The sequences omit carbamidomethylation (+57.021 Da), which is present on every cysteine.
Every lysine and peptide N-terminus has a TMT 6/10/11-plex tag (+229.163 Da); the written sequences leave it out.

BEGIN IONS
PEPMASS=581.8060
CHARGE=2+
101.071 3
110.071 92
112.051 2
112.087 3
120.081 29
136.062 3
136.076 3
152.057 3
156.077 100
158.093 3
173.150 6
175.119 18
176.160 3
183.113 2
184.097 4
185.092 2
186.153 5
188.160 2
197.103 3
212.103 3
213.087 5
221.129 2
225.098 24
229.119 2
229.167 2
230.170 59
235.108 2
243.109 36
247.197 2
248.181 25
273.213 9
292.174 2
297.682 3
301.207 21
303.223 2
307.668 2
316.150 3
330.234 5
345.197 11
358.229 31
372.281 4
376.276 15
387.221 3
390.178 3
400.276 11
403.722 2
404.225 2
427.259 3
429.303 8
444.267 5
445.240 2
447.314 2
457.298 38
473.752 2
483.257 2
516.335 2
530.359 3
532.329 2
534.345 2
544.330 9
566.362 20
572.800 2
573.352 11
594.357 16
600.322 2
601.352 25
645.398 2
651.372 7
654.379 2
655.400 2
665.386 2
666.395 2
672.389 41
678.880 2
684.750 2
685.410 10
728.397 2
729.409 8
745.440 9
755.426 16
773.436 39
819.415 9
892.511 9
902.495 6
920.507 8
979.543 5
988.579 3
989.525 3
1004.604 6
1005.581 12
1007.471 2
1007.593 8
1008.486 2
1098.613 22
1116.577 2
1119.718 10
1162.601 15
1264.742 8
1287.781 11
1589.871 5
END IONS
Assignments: 156.077: y1, 243.109: y2, 390.178: y3, 301.207: b1, 400.276: b2, 457.298: b3, 544.330: b4, 601.352: b5, 672.389: b6, 773.436: b7, 920.507: b8, 225.098: y2-H2O, 654.379: b6-H2O, 755.426: b7-H2O, 902.495: b8-H2O, 989.525: b9-H2O, 273.213: a1, 372.281: a2, 429.303: a3, 516.335: a4, 745.440: a7, 892.511: a8, 572.800: precursor-H2O(2+), 1162.601: precursor, 235.108: FS internal, 110.071: imm H, 120.081: imm F, 230.170: whole tag
Peptide call: AVGSGATFSH (99%)
Elemental formula: C48[13C]4H80N13[15N]O16
Precursor error: -0.6 ppm
Share of listed intensity explained: 61%
Backbone bonds with an ion: 9 of 9
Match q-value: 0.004
Precursor neutral mass: 1161.597 Da
Termini: one end was not made by the enzyme
Order taken from the database: none

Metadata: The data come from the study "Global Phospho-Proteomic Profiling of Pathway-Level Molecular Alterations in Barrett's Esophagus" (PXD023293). Sample source (organism): Homo sapiens. Experimental condition: material: esophageal biopsy; multiplexed: Barrett's esophagus, paired adjacent normal and non-Barrett's control biopsies. Digestion: trypsin. The measurements were made on Q Exactive HF-X. Fragments with a clear isotope pattern were recalculated as singly charged ions.